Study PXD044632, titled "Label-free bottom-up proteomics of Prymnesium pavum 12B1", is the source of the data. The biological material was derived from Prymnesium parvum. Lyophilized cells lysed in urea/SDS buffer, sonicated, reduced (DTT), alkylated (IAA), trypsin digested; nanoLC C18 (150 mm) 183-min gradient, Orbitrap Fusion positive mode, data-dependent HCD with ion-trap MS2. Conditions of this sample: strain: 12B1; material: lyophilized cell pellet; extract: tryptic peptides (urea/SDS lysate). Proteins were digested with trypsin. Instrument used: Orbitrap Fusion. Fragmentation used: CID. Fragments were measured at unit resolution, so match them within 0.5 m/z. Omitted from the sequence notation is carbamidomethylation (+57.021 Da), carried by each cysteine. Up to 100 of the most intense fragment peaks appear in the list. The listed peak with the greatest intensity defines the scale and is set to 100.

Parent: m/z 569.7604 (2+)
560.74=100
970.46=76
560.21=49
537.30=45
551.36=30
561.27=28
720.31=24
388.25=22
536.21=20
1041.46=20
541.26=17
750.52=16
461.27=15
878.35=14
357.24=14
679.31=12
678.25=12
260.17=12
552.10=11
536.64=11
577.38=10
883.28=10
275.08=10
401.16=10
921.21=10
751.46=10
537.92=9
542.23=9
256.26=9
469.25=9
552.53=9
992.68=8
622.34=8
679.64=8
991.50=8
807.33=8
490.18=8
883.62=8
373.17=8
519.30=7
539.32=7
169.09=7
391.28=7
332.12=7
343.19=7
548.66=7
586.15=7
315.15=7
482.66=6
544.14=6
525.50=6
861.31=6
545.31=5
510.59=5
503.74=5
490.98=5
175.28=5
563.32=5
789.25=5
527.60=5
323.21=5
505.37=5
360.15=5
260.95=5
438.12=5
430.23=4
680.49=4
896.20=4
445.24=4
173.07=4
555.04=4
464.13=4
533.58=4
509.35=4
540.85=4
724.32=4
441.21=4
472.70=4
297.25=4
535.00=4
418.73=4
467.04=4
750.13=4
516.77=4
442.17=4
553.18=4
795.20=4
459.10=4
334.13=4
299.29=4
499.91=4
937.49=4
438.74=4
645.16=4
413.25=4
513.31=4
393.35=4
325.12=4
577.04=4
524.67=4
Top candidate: PASYCVENAK - 99%
Intensity explained: 37% | Cleavages seen: 8 of 9 | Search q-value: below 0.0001 | Taxon: Prymnesium parvum
Assigned peaks: [(332.12, "y3"), (461.27, "y4"), (560.21, "y5"), (720.31, "y6"), (883.28, "y7"), (970.46, "y8"), (1041.46, "y9"), (169.09, "b2"), (256.26, "b3"), (678.25, "b6"), (807.33, "b7"), (921.21, "b8"), (315.15, "y3-NH3"), (401.16, "b4-H2O"), (789.25, "b7-H2O"), (560.74, "parent-H2O^2")]